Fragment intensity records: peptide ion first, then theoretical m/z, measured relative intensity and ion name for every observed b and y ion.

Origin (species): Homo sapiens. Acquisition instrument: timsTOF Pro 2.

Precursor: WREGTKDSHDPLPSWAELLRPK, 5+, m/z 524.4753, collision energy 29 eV
513.351 39.1 [y4]
529.252 39.1 [b4]
549.260 70.3 [b9++]
598.843 95.3 [y10++]
606.773 34.4 [b10++]
626.435 100.0 [y5]
655.300 34.4 [b11++]
755.477 35.9 [y6]
826.515 65.6 [y7]
1012.594 35.9 [y8]
1099.626 87.5 [y9]

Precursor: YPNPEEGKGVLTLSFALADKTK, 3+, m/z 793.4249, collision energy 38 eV
248.160 33.6 [y2]
261.123 26.9 [b2]
375.166 53.9 [b3]
376.255 26.0 [y3]
447.258 26.9 [y8++]
458.214 12.5 [b8++]
486.725 100.0 [b9++]
490.774 28.9 [y9++]
536.259 25.0 [b10++]
547.316 61.5 [y10++]
562.320 22.1 [y5]
601.262 10.6 [b5]
643.325 51.9 [b12++]
654.382 19.2 [y12++]
675.404 11.5 [y6]
699.867 43.3 [b13++]
730.304 49.0 [b6]
732.427 9.6 [y14++]
746.441 38.5 [y7]
816.917 56.7 [b15++]
852.436 44.2 [b16++]
893.509 41.4 [y8]
908.978 39.4 [b17++]
915.421 24.0 [b8]
944.496 10.6 [b18++]
954.028 34.6 [y18++]
972.442 19.2 [b9]
980.541 19.2 [y9]
1002.010 27.9 [b19++]
1002.554 63.5 [y19++]
1059.576 60.6 [y20++]
1071.510 72.1 [b10]
1093.625 10.6 [y10]
1116.581 9.6 [b21++]
1184.595 36.5 [b11]
1194.673 20.2 [y11]
1285.642 23.1 [b12]
1307.757 9.6 [y12]

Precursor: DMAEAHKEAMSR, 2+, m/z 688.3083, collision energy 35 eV
247.075 40.2 [b2]
447.154 25.2 [b4]
593.271 100.0 [y5]
655.250 10.3 [b6]
721.366 62.6 [y6]
783.345 30.8 [b7]
912.388 52.3 [b8]
1058.505 54.2 [y9]
1129.542 34.6 [y10]

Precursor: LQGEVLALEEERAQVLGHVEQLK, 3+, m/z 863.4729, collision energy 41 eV
242.150 100.0 [b2]
299.171 78.3 [b3]
388.255 36.5 [y3]
428.214 53.9 [b4]
462.269 40.0 [y8++]
517.298 62.6 [y4]
527.282 50.4 [b5]
616.366 9.6 [y5]
640.366 8.7 [b6]
753.425 35.6 [y6]
810.447 22.6 [y7]
818.444 23.5 [y14++]
882.966 53.9 [y15++]
923.531 37.4 [y8]
939.508 39.1 [y16++]
953.530 24.4 [b9]
975.026 21.7 [y17++]
1031.568 58.3 [y18++]
1081.102 53.0 [y19++]
1101.082 33.0 [b20++]
1145.624 9.6 [y20++]
1174.134 100.0 [y21++]
1367.717 19.1 [b12]
1506.839 8.7 [y13]
1635.881 8.7 [y14]

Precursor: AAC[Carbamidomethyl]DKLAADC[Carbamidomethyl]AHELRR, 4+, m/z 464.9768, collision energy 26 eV
331.220 36.7 [y2]
355.706 36.7 [y5++]
418.139 7.2 [b4]
444.304 22.3 [y3]
471.240 64.7 [y7++]
528.754 25.9 [y8++]
546.234 7.2 [b5]
564.272 36.7 [y9++]
599.791 100.0 [y10++]
656.333 47.5 [y11++]
659.318 7.2 [b6]
720.380 57.6 [y12++]
777.894 53.2 [y13++]

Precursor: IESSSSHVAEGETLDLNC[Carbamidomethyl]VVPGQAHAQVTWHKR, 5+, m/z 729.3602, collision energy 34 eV
243.134 15.9 [b2]
330.166 16.5 [b3]
440.273 7.6 [y3]
581.815 14.7 [y9++]
607.270 12.9 [b12++]
617.334 69.4 [y10++]
626.352 14.1 [y4]
657.794 13.5 [b13++]
709.874 31.8 [y12++]
727.400 18.2 [y5]
758.400 27.1 [y13++]
771.850 30.6 [b15++]
807.934 100.0 [y14++]
826.468 28.8 [y6]
827.389 5.9 [b8]
898.427 13.5 [b9]
937.484 31.8 [y16++]
954.527 25.9 [y7]
1027.469 12.9 [b10]
1084.491 12.4 [b11]
1162.623 6.5 [y9]
1213.533 16.5 [b12]
1233.660 5.9 [y10]
1427.665 7.6 [b14]

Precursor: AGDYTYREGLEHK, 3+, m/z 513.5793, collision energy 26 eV
284.172 70.4 [y2]
413.214 39.5 [y3]
508.204 93.8 [b5]
516.267 61.7 [y8++]
563.762 59.3 [b10++]
566.791 70.4 [y9++]
583.320 27.1 [y5]
648.323 100.0 [y10++]
705.836 82.7 [y11++]
712.362 51.9 [y6]
734.347 62.9 [y12++]